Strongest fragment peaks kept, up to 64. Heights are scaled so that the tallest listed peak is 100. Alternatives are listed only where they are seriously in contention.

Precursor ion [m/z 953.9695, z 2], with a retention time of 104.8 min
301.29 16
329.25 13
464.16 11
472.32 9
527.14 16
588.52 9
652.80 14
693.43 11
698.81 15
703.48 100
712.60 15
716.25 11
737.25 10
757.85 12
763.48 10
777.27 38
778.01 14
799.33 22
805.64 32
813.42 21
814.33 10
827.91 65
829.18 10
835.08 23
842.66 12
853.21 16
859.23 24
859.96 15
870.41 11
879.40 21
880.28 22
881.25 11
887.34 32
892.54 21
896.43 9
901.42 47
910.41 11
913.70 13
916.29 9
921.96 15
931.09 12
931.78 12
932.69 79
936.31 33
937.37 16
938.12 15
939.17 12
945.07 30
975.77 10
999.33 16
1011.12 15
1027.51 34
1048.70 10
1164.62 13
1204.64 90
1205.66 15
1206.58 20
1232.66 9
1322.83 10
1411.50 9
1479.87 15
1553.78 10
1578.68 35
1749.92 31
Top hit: [TMT6plex]-VVC[Carbamidomethyl]DRPAPGGWETFS (confidence 0.99)
Chemical formula: C82[13C]4H128N21[15N]O25S; Precursor error: -0.1 ppm; Intensity explained: 42%; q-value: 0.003; Protein's organism: Paratrimastix pyriformis; Order not fixed by the main ion series: V2-C3, P6-A7, P8-E12
Annotated peaks: 703.48 -> b4; 1204.64 -> y11; 827.91 -> b13++; 901.42 -> b14++; 777.27 -> b12++; 1578.68 -> y14; 1027.51 -> b7; 945.07 -> precursor-H2O++; 859.23 -> b5; 880.28 -> y8; 301.29 -> a1; 1205.66 -> y11 13C; 329.25 -> b1; 1164.62 -> b9-NH3; 881.25 -> y8 13C; 1553.78 -> b12; 588.52 -> b3

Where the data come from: In terms of species, the sample is from Paratrimastix pyriformis. Proteins were cut into peptides with trypsin. Instrument = Orbitrap Fusion; fragmentation = CID. Expect fragment mass errors of up to 0.5 m/z.